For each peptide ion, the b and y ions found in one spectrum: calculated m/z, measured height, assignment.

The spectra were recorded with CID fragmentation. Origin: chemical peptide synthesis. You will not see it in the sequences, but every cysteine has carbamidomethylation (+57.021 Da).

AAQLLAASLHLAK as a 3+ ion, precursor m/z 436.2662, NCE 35
143.081 10 b(2)
147.113 1 y(1)
218.150 1 y(2)
234.650 1 y(4)^2
271.140 11 b(3)
291.192 1 y(5)^2
331.234 1 y(3)
334.708 6 y(6)^2
370.227 9 y(7)^2
384.224 9 b(4)
405.745 30 y(8)^2
462.287 45 y(9)^2
468.293 2 y(4)
488.782 1 b(10)^2
497.308 6 b(5)
518.829 50 y(10)^2
568.345 2 b(6)
581.377 1 y(5)
582.859 100 y(11)^2
618.377 11 y(12)^2
639.382 1 b(7)
668.409 2 y(6)
726.414 1 b(8)
739.446 2 y(7)
810.483 3 y(8)
839.499 1 b(9)
923.567 1 y(9)
976.557 1 b(10)
1036.651 1 y(10)

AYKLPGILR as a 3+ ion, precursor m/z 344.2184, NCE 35
144.605 1 y(2)^2
175.119 2 y(1)
182.105 1 b(3)^2
201.147 3 y(3)^2
235.108 9 b(2)
238.647 1 b(4)^2
278.184 15 y(5)^2
287.173 4 b(5)^2
288.203 24 y(2)
315.684 5 b(6)^2
334.726 6 y(6)^2
363.203 2 b(3)
372.226 6 b(7)^2
398.774 100 y(7)^2
401.287 7 y(3)
428.768 1 b(8)^2
458.309 11 y(4)
476.287 8 b(4)
480.305 33 y(8)^2
555.361 7 y(5)
573.340 1 b(5)
630.361 7 b(6)
668.445 3 y(6)
743.445 1 b(7)

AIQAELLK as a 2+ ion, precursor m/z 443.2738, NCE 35
147.113 3 y(1)
185.128 27 b(2)
260.197 4 y(2)
287.184 1 y(5)^2
313.187 14 b(3)
351.213 39 y(6)^2
373.281 3 y(3)
384.224 2 b(4)
407.755 4 y(7)^2
502.324 5 y(4)
513.267 1 b(5)
573.361 36 y(5)
626.351 3 b(6)
701.419 100 y(6)
739.435 7 b(7)
814.503 1 y(7)

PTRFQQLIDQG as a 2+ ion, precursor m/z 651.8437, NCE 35
199.108 1 b(2)
204.098 6 y(2)
315.672 1 b(5)^2
319.125 20 y(3)
355.209 6 b(3)
379.701 2 b(6)^2
432.209 8 y(4)
436.243 13 b(7)^2
492.785 13 b(8)^2
502.277 5 b(4)
545.293 8 y(5)
550.298 54 b(9)^2
552.793 1 y(9)^2
603.317 1 y(10)^2
614.328 64 b(10)^2
630.336 16 b(5)
673.352 5 y(6)
758.394 18 b(6)
801.410 2 y(7)
871.478 37 b(7)
948.479 3 y(8)
984.562 100 b(8)
1099.589 39 b(9)
1104.580 2 y(9)
1205.627 1 y(10)

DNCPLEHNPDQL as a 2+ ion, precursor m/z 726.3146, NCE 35
230.077 2 b(2)
260.160 4 y(2)
362.175 1 y(6)^2
375.187 3 y(3)
390.108 9 b(3)
433.677 1 b(7)^2
472.240 9 y(4)
483.238 2 y(8)^2
487.161 2 b(4)
531.764 3 y(9)^2
539.225 5 b(9)^2
586.283 6 y(5)
596.738 12 b(10)^2
600.245 4 b(5)
611.780 25 y(10)^2
660.767 100 b(11)^2
668.801 32 y(11)^2
723.342 1 y(6)
729.287 1 b(6)
852.385 8 y(7)
866.346 4 b(7)
965.469 2 y(8)
980.389 17 b(8)
1062.521 23 y(9)
1077.442 4 b(9)
1192.469 18 b(10)
1222.552 1 y(10)
1320.527 1 b(11)
1336.595 1 y(11)

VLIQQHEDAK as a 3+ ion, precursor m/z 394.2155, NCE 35
147.113 1 y(1)
213.160 10 b(2)
218.150 5 y(2)
300.143 1 y(5)^2
326.244 1 b(3)
333.177 1 y(3)
360.214 1 b(6)^2
364.172 1 y(6)^2
428.201 2 y(7)^2
454.302 1 b(4)
462.219 1 y(4)
482.248 5 b(8)^2
484.743 100 y(8)^2
517.767 1 b(9)^2
541.285 11 y(9)^2
582.361 1 b(5)
599.278 1 y(5)
719.420 1 b(6)
727.337 1 y(6)
848.462 1 b(7)
855.396 1 y(7)

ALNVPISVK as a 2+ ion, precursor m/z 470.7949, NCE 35
185.128 34 b(2)
223.652 1 y(4)^2
246.181 1 y(2)
299.171 33 b(3)
333.213 8 y(3)
398.240 48 b(4)
446.297 2 y(4)
495.293 1 b(5)
543.350 100 y(5)
608.377 4 b(6)
642.419 34 y(6)
695.409 1 b(7)
756.461 49 y(7)
794.477 4 b(8)
869.545 1 y(8)

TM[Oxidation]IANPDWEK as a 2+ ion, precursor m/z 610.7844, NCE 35
249.090 34 b(2)
276.155 3 y(2)
362.174 26 b(3)
433.212 18 b(4)
462.235 9 y(3)
486.743 1 y(8)^2
547.254 26 b(5)
560.261 5 y(9)^2
577.262 3 y(4)
644.307 1 b(6)
674.314 70 y(5)
759.334 6 b(7)
788.357 47 y(6)
859.394 68 y(7)
945.413 6 b(8)
972.479 100 y(8)
1074.456 6 b(9)
1119.514 1 y(9)

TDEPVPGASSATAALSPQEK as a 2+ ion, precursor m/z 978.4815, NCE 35
346.124 3 b(3)
404.214 1 y(3)
443.177 3 b(4)
501.267 13 y(4)
542.246 22 b(5)
588.299 21 y(5)
630.825 1 y(13)^2
639.298 1 b(6)
659.336 1 y(14)^2
696.320 1 b(7)
701.383 5 y(6)
707.862 35 y(15)^2
757.396 1 y(16)^2
767.357 8 b(8)
772.420 8 y(7)
805.923 24 y(17)^2
843.457 5 y(8)
854.389 3 b(9)
870.444 7 y(18)^2
927.958 1 y(19)^2
941.421 2 b(10)
944.505 5 y(9)
1012.458 2 b(11)
1015.542 3 y(10)
1102.574 6 y(11)
1113.506 2 b(12)
1184.543 5 b(13)
1189.606 15 y(12)
1255.580 4 b(14)
1260.643 2 y(13)
1317.664 2 y(14)
1368.664 14 b(15)
1414.717 100 y(15)
1455.696 11 b(16)
1513.786 1 y(16)
1610.838 1 y(17)
1680.807 1 b(18)
1809.850 1 b(19)

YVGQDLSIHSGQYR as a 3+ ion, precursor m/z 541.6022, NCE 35
175.119 1 y(1)
233.624 1 y(3)^2
262.135 1 y(4)^2
263.139 7 b(2)
305.651 1 y(5)^2
320.160 1 b(3)
338.182 1 y(2)
374.180 1 y(6)^2
430.722 1 y(7)^2
448.219 1 b(4)
466.241 1 y(3)
474.238 2 y(8)^2
507.256 1 b(9)^2
523.262 1 y(4)
530.780 4 y(9)^2
563.246 1 b(5)
579.283 1 b(11)^2
588.294 4 y(10)^2
610.294 1 y(5)
652.323 1 y(11)^2
676.330 1 b(6)
680.834 100 y(12)^2
730.368 6 y(13)^2
747.353 1 y(6)
763.362 1 b(7)
860.437 1 y(7)
876.446 1 b(8)
947.469 1 y(8)
1013.505 1 b(9)
1060.553 1 y(9)
1157.559 1 b(11)
1175.580 1 y(10)
1285.617 1 b(12)

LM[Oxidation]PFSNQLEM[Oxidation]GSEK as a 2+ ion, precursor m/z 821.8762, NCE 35
261.127 3 b(2)
276.155 1 y(2)
358.180 1 b(3)
363.187 1 y(3)
420.209 1 y(4)
469.218 1 y(8)^2
505.248 1 b(4)
526.240 1 y(9)^2
567.244 3 y(5)
569.756 1 y(10)^2
592.280 1 b(5)
643.290 1 y(11)^2
691.816 100 y(12)^2
696.287 3 y(6)
706.323 1 b(6)
765.334 3 y(13)^2
809.371 2 y(7)
834.381 1 b(7)
937.430 1 y(8)
947.466 1 b(8)
1051.472 4 y(9)
1076.508 1 b(9)
1138.505 7 y(10)
1223.543 1 b(10)
1280.565 1 b(11)
1285.573 1 y(11)
1367.597 1 b(12)
1382.626 35 y(12)
1496.640 1 b(13)

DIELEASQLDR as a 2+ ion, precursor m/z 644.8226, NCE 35
229.118 16 b(2)
290.146 44 y(2)
345.182 1 y(6)^2
358.161 40 b(3)
403.230 52 y(3)
409.704 1 y(7)^2
466.246 1 y(8)^2
471.245 36 b(4)
531.289 69 y(4)
587.309 2 y(10)^2
600.288 67 b(5)
618.321 100 y(5)
671.325 66 b(6)
689.358 96 y(6)
758.357 34 b(7)
818.400 87 y(7)
886.415 28 b(8)
931.484 47 y(8)
999.499 64 b(9)
1060.527 29 y(9)
1114.526 24 b(10)

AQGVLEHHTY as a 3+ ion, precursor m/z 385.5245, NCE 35
182.081 3 y(1)
200.103 24 b(2)
210.598 1 y(3)^2
257.124 1 b(3)
283.129 5 y(2)
343.648 1 y(5)^2
356.193 8 b(4)
368.193 8 b(7)^2
420.188 1 y(3)
436.722 3 b(8)^2
449.725 3 y(7)^2
478.235 100 y(8)^2
487.246 9 b(9)^2
542.265 20 y(9)^2
557.247 3 y(4)
598.320 1 b(6)
686.289 2 y(5)
735.378 1 b(7)
799.373 1 y(6)
872.437 1 b(8)
898.442 1 y(7)